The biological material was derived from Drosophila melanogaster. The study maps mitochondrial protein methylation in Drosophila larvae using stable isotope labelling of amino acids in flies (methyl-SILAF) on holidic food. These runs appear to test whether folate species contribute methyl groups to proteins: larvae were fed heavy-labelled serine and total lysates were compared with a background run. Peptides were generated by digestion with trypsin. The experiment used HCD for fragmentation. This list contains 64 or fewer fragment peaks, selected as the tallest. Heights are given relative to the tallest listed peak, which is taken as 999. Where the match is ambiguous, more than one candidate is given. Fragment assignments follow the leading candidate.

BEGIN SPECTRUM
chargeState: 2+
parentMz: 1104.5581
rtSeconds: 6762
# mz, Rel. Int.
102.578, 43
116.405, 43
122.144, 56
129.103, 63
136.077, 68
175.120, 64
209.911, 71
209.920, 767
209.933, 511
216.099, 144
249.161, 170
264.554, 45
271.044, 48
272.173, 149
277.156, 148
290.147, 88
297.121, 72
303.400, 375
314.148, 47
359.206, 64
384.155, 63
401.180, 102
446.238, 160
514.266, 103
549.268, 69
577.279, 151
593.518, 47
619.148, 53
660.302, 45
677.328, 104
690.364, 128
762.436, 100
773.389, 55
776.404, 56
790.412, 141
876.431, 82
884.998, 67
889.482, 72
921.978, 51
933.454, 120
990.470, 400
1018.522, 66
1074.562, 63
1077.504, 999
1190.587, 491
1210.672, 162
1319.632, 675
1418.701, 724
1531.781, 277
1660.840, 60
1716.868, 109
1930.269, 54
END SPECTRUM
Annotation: 136.08 = imm(Y), 175.12 = y1, 216.10 = internal SQ, 249.16 = a2, 272.17 = y2, 277.16 = b2, 314.15 = internal QGQ, 359.21 = y3, 401.18 = internal SQGQ, 446.24 = y4, 549.27 = b5, 577.28 = y5, 660.30 = b6-NH3, 677.33 = b6, 690.36 = y6, 773.39 = b7-NH3, 790.41 = b7, 876.43 = y8, 889.48 = b8, 933.45 = y9, 990.47 = y10, 1018.52 = b9, 1077.50 = y11, 1190.59 = y12, 1319.63 = y13, 1418.70 = y14, 1531.78 = y15, 1716.87 = y17
Leading candidate: YLSQGQIVEISGGGELMSSPR
Match probability: 99%
Chemical formula: C94H154N26O33S
Theoretical neutral mass: 2207.0892 Da
Intensity explained: 66%
Cleavages seen: 17 of 20
Neutral mass: 2207.102 Da
Residues the ladder does not order: Y1-L2, S3-Q4, G14-E15